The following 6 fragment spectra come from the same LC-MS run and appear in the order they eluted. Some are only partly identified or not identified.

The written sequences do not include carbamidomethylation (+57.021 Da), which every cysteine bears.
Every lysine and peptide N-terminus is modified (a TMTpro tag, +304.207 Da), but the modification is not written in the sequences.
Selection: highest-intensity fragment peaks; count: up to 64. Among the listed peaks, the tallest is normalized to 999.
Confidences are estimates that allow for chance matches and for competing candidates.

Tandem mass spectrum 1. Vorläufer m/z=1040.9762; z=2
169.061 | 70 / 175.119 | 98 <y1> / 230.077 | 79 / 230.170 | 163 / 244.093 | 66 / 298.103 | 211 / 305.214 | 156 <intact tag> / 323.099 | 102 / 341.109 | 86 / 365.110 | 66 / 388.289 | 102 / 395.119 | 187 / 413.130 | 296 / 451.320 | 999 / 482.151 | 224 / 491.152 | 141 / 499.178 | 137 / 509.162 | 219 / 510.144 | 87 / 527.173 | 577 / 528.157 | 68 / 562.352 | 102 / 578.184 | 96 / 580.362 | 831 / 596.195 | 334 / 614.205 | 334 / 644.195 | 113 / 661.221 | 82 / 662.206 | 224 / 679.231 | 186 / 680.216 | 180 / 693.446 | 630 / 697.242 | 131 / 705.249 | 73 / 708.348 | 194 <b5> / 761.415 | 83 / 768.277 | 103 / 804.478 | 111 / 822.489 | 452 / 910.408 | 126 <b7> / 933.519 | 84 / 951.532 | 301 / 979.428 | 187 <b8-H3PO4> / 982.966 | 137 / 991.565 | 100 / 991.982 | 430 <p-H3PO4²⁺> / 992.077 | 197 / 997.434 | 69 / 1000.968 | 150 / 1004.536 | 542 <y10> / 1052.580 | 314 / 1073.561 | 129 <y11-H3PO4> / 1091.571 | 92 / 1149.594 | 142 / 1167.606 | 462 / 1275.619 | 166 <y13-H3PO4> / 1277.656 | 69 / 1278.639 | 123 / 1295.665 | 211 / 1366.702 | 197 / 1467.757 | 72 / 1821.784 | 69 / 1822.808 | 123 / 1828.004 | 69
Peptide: GSSGDSDS(ph)PGSSSLSLTR
Probability correct: 0.55
Runners-up: nothing close

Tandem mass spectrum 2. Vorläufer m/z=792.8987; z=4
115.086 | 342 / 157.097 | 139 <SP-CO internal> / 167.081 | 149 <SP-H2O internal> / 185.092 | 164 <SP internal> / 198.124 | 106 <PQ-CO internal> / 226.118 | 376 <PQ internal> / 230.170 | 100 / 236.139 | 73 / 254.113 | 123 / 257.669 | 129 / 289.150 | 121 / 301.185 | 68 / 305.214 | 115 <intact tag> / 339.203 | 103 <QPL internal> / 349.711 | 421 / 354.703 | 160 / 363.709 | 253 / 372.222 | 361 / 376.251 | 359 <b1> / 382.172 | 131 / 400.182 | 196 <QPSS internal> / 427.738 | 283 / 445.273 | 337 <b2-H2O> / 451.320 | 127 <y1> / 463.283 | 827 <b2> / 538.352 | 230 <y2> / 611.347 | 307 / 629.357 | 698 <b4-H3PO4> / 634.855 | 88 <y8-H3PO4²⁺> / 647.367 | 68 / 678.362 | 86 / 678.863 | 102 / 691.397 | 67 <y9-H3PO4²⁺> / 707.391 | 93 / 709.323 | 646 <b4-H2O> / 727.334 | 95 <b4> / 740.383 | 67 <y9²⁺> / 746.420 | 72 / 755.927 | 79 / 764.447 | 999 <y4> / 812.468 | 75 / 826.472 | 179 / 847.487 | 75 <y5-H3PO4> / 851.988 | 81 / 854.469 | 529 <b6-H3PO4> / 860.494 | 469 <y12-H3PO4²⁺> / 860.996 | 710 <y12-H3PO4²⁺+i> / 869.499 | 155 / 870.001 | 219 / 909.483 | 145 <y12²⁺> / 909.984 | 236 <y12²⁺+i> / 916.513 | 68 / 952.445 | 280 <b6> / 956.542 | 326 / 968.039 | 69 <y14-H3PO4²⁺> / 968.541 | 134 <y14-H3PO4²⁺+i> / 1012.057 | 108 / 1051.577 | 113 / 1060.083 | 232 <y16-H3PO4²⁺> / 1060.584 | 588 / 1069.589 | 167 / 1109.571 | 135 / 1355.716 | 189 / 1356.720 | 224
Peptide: ASPS(ph)PQPSSQPLQIHRQT(ph)PESK
Probability correct: 0.80
Runners-up: AS(ph)PSPQPSSQPLQIHRQT(ph)PESK, 0.15

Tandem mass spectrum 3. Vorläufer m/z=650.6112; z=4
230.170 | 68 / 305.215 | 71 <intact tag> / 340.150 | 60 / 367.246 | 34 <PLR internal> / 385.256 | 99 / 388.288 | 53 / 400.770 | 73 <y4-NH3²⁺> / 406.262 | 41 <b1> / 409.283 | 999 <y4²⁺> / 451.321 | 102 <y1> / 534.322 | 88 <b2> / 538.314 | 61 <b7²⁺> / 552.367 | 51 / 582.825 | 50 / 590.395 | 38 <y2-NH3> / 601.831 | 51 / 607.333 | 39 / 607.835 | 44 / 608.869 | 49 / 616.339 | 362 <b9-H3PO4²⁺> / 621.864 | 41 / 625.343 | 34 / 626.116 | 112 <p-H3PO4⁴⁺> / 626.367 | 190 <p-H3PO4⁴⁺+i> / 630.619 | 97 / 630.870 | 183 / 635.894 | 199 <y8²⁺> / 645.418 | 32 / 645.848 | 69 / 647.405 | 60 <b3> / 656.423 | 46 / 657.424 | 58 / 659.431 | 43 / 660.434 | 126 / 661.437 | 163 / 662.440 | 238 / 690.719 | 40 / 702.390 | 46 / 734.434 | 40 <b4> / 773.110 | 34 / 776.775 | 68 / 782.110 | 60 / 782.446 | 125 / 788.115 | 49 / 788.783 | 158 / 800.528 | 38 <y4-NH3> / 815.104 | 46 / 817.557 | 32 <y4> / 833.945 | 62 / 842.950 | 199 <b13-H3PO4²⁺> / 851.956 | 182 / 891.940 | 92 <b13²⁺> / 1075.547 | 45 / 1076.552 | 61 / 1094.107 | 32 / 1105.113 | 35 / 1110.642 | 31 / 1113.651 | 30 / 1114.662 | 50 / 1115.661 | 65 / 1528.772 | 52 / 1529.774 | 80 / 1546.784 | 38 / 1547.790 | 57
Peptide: TQLSQGRSS(ph)PQLDPLRK
Probability correct: 0.90
Runners-up: TQLSQGRS(ph)SPQLDPLRK, 0.05

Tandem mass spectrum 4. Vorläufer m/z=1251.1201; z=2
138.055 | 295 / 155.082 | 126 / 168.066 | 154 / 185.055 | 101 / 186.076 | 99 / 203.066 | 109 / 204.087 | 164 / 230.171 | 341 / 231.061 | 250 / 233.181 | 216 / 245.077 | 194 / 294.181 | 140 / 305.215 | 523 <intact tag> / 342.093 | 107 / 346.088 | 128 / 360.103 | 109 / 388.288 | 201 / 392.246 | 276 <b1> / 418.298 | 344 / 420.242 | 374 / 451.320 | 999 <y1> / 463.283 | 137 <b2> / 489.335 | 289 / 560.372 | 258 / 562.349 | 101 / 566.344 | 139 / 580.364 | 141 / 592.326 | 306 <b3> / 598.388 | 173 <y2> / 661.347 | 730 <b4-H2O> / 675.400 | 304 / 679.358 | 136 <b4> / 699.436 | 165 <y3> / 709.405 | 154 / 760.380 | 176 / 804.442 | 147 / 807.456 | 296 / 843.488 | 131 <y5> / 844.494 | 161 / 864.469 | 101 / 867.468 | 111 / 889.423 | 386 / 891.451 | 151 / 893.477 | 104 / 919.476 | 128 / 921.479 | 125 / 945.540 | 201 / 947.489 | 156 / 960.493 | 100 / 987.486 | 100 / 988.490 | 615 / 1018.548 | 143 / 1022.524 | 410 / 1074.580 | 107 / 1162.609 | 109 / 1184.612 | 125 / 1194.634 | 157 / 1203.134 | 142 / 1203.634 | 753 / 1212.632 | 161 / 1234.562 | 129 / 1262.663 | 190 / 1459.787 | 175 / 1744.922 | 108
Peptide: SAESPTS(ph)PVTSETGSTFK
Probability correct: 0.55
Runners-up: SAESPT(ph)SPVTSETGSTFK, 0.20; SAES(ph)PTSPVTSETGSTFK, 0.05

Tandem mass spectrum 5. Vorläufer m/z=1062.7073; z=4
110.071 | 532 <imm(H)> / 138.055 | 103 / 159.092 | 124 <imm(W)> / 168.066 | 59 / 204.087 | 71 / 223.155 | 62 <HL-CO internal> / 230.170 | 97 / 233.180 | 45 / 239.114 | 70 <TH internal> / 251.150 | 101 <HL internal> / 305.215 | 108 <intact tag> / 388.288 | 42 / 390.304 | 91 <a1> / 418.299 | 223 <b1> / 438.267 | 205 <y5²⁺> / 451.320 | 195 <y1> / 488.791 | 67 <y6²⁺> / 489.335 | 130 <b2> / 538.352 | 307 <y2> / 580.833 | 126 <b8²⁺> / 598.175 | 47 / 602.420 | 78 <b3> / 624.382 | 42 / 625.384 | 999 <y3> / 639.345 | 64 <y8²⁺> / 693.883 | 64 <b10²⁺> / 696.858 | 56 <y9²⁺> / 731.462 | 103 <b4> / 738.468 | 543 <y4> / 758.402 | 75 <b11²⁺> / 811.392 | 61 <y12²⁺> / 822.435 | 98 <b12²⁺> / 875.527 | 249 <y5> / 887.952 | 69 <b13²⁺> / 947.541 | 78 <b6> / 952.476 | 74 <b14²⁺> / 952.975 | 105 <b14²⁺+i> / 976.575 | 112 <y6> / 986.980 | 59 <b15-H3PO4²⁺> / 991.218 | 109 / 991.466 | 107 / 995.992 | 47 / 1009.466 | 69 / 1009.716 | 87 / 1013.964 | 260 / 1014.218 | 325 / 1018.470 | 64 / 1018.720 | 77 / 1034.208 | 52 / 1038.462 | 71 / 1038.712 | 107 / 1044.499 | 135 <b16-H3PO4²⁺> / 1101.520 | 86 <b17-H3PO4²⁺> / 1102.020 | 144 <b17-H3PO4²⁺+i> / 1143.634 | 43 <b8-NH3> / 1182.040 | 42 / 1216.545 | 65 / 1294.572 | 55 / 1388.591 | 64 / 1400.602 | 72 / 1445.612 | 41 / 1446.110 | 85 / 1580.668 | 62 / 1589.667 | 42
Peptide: IALESEGRPEEQMES(ph)DNCS(ph)GGDDDWTHLSSK
Probability correct: 0.99
Runners-up: nothing close

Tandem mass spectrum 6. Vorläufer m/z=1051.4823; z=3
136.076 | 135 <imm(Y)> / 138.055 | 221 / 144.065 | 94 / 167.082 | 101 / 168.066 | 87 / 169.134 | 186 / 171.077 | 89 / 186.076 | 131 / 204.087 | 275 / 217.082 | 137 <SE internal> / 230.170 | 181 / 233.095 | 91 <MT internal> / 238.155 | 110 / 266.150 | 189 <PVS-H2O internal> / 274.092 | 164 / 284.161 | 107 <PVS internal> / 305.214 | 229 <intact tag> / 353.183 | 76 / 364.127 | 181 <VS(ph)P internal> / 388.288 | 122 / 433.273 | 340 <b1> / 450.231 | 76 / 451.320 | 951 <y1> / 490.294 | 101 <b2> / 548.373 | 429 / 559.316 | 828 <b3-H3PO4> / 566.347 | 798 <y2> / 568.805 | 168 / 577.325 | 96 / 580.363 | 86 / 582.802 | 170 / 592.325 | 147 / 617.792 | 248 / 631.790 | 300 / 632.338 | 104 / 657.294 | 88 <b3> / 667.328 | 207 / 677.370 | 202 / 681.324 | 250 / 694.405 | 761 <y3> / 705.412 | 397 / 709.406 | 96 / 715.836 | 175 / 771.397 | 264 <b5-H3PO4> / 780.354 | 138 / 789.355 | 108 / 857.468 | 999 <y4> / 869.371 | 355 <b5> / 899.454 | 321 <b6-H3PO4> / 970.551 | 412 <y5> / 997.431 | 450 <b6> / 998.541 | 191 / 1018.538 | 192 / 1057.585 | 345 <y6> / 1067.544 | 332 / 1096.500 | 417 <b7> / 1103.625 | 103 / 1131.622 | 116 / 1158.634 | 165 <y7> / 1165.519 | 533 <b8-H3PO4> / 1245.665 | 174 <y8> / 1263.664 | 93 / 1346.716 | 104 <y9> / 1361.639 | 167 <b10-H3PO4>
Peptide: QGS(ph)PDQVS(ph)PVSEMTSTSLYQDK
Probability correct: 0.99
Runners-up: nothing close

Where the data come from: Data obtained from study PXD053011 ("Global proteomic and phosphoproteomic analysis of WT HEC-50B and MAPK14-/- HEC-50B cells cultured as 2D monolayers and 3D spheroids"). Organism of origin: Homo sapiens. Conditions of this sample: strain: HEC-50B; material: cells; time: 12 days culture; extract: phosphopeptides (Fe-NTA enrichment); mixed conditions: wild type and MAPK14 knockout, 2D monolayer and 3D spheroid; fraction: 1. Protease: trypsin. Acquisition details: instrument Orbitrap Exploris 480, fragmentation HCD.